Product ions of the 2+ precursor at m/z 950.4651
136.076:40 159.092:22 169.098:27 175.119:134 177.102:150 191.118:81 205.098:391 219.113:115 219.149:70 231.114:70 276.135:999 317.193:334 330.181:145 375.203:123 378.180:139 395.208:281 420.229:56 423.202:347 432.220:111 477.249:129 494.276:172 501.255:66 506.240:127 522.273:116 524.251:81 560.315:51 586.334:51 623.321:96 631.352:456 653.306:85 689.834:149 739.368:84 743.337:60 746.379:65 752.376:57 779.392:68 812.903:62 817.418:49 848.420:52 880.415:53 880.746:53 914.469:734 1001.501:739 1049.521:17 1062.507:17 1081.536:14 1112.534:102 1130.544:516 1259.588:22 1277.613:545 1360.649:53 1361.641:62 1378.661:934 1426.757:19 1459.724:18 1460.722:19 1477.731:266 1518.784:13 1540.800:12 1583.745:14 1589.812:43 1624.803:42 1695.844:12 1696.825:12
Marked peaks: 169.098 [internal-PA], 175.119 [y1], 177.102 [a2], 191.118 [internal-FA-CO], 205.098 [b2], 219.113 [internal-FA], 276.135 [b3], 317.193 [y3], 395.208 [a4], 423.202 [b4], 432.220 [y4], 494.276 [a5], 501.255 [y10^2], 522.273 [b5], 560.315 [y5], 623.321 [b6], 631.352 [y6], 689.834 [y13^2], 739.368 [y14^2], 746.379 [y7], 752.376 [b7-H2O], 812.903 [y15^2], 817.418 [y8], 848.420 [y16^2], 914.469 [y9], 1001.501 [y10], 1112.534 [y11-H2O], 1130.544 [y11], 1277.613 [y12], 1360.649 [y13-H2O], 1361.641 [y13-NH3], 1378.661 [y13], 1459.724 [y14-H2O], 1460.722 [y14-H2O 13C], 1477.731 [y14], 1583.745 [b15], 1624.803 [y15], 1695.844 [y16]
Candidate: GFAFVTFESPADAKDAAR (almost certain)
Chemical formula: C86H126N22O27
Calculated monoisotopic mass: 1898.9163 Da
Share of listed intensity explained: 85%
Bond coverage: 15 of 17
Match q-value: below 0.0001

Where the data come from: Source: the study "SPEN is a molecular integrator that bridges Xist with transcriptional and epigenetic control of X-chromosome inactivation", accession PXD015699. Sample source (organism): Mus musculus. Sample details: material: nuclear extract; extract: GFP-trap immunoprecipitate. Protein digestion was performed with trypsin. Instrument: Q Exactive HF-X; fragmentation: HCD.